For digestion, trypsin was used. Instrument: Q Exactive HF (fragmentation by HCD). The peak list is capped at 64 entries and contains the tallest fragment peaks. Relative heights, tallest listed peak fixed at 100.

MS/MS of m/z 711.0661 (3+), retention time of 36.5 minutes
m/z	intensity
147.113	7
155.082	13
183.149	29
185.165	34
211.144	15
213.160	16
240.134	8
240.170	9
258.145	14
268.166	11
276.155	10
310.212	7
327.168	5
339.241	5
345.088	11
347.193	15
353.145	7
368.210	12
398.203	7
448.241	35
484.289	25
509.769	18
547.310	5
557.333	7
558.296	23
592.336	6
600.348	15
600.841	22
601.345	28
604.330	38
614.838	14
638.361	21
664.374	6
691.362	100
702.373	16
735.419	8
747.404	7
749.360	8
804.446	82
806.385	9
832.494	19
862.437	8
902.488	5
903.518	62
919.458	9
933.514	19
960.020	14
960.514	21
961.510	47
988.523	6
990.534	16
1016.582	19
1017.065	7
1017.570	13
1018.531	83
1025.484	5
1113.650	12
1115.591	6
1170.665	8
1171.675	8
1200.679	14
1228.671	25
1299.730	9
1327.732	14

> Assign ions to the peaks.
y1+ +K (147.113), y2+ +E (276.155), y3+ +A (347.193), y4+ +T (448.241), y5+ +V (547.310), y6+ +G (604.330), y7+ +S (691.362), y8+ +I (804.446), y9+ +V (903.518), y11+ +PI (1113.650), y11++ (557.333), y12+ +G (1170.665), y13+ +E (1299.730), y19++ (960.020), b2+ +VL (213.160), b4+ +DR (484.289), b6+ +PG (638.361), b7+ +P (735.419), b7++ (368.210), b9+ +PE (961.510), b10+ +G (1018.531), b10++ (509.769), b11+ +P (1115.591), b11++ (558.296), b12+ +I (1228.671), b12++ (614.838), b13+ +V (1327.732), b13++ (664.374), y2-H2O+ (258.145), a2+ (185.165), a9+ (933.514), a10+ (990.534), a12+ (1200.679), int PG (155.082), int PI-CO (183.149), int PI (211.144), int GPI (268.166), int PIV (310.212), y19++ 13C (960.514), y12+ 13C (1171.675)

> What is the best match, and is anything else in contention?
VLDRPGPPEGPIVISGVTAEK
ID confidence: high

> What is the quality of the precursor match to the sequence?
Expected m/z 711.0634; deviation +3.8 ppm.

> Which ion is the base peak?
The annotation at m/z 691.362 is y7+, which stands for the last 7 residues (SGVTAEK), charge 1+.

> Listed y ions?
y1, y2, y3, y4, y5, y6, y7, y8, y9, y11, y12, y13 and y19.